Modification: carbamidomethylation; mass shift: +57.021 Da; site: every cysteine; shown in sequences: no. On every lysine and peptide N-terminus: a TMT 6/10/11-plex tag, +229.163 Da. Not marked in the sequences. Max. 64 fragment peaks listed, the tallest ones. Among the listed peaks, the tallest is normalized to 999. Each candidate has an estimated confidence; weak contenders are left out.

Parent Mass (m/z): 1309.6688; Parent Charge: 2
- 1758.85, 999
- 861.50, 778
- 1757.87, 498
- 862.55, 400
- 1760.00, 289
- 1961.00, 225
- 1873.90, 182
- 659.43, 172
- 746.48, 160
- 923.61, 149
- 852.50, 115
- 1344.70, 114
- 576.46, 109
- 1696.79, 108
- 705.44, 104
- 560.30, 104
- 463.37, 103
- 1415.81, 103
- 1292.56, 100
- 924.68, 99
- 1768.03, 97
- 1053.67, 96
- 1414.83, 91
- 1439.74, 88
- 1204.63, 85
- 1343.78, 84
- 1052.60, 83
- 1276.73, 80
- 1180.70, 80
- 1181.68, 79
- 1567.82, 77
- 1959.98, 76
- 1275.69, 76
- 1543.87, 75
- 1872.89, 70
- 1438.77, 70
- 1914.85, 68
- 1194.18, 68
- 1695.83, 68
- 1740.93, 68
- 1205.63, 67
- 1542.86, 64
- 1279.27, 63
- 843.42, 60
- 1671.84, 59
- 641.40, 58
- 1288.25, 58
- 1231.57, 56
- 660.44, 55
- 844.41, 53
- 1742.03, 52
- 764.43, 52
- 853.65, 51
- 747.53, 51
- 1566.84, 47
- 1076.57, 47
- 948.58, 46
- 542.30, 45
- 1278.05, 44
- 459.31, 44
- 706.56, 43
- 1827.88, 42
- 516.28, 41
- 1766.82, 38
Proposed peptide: QTTVSN[Deamidated]SQQAYQEAFEISK
Reliability: very strong
PTMs: deamidation on N6 | Elemental formula: C108[13C]8H182N26[15N]2O40 | Calculated monoisotopic mass: 2617.3277 Da | Precursor mass error: -1.8 ppm | Cleavages seen: 16 of 18 | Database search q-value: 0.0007 | From protein: 14-3-3 protein beta/alpha (YWHAB, P31946) | Organism: Homo sapiens | Measured neutral mass: 2617.323 Da
Peaks accounted for: b2 = 459.31; y2 = 463.37; b3-H2O = 542.30; b3 = 560.30; y3 = 576.46; b4-H2O = 641.40; b4 = 659.43; b4 isotope = 660.44; y4 = 705.44; y4 isotope = 706.56; b5 = 746.48; b5 isotope = 747.53; b6-H2O = 843.42; y5 = 852.50; y5 isotope = 853.65; b6 = 861.50; b6 isotope = 862.55; y6 = 923.61; y6 isotope = 924.68; b7 = 948.58; y7 = 1052.60; b8 = 1076.57; y8 = 1180.70; b9 = 1204.63; b9 isotope = 1205.63; b10 = 1275.69; y9 = 1343.78; y10 = 1414.83; b11 = 1438.77; y11 = 1542.86; y11 isotope = 1543.87; b12 = 1566.84; b13 = 1695.83; y13-NH3 = 1740.93; y13-NH3 isotope = 1742.03; y13 = 1757.87; b14 = 1766.82; y14 = 1872.89; y15 = 1959.98

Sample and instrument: Derived from Homo sapiens. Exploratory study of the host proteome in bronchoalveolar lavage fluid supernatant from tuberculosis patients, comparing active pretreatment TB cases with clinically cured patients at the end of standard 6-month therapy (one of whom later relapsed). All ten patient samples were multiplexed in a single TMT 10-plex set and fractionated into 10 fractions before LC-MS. Sample details: material: bronchoalveolar lavage fluid supernatant; mixed groups: active TB pretreatment and end of treatment in one TMT set; extract: albumin and IgG depleted, C18 StageTip fractionated peptides; fraction: fraction 3. For digestion, trypsin was used. The instrument was Orbitrap Fusion Lumos, and the fragmentation method was CID. Fragments were measured at unit resolution, so match them within 0.5 m/z.